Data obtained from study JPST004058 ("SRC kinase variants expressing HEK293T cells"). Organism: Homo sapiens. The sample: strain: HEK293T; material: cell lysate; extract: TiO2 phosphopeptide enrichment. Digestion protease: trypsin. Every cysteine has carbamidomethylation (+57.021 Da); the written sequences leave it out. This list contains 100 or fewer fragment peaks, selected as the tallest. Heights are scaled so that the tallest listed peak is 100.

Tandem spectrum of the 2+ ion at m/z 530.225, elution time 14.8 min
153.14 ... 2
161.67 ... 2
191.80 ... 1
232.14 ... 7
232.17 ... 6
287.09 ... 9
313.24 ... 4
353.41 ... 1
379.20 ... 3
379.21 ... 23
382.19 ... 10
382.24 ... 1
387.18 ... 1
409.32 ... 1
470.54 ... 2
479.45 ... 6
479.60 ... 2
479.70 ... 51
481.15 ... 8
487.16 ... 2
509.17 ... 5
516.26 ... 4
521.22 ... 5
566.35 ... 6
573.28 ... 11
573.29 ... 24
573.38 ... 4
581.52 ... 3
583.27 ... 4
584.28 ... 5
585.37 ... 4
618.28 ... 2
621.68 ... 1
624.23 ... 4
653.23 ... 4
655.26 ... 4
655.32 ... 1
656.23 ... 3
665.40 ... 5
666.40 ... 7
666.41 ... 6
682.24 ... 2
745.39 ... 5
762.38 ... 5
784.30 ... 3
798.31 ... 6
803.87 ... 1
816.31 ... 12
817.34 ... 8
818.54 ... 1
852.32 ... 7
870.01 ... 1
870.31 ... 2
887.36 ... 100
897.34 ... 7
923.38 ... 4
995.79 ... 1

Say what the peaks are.
y2 +GR 232.14
y3 +F 379.21
y4 +H 516.26
y5 +G 573.29
y6 +Y[+79.9663] 816.31
y7 +A 887.36
y8^2+ +A 479.70
b4 487.16
y7-17 870.31
parent-18^2+ 521.22

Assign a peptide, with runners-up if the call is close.
TAAY[+79.9663]GHFGR [almost certain]